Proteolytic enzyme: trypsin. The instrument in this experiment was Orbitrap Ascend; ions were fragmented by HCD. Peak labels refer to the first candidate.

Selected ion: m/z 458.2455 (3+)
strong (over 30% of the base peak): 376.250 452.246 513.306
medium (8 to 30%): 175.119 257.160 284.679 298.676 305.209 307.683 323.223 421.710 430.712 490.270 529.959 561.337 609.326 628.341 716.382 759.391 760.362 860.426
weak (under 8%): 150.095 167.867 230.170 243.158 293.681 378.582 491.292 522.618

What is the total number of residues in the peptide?
A total of 9 residues.

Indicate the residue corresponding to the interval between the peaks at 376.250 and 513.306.
The gap is 137.056, which matches histidine (H), residue mass 137.059.

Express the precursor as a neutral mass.
1371.715 Da, obtained as 3 × (m/z − 1.00728).

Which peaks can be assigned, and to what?
* 175.12 = y1+
* 257.16 = b2++
* 298.68 = b3-H2O++
* 307.68 = b3++
* 376.25 = b1+
* 421.71 = b5-H2O++
* 430.71 = b5++
* 452.25 = parent-H2O+++
* 513.31 = b2+
* 628.34 = y5+
* 759.39 = y6+
* 860.43 = b5+

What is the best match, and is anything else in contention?
[TMTpro]-AHTMDPQLR (confident)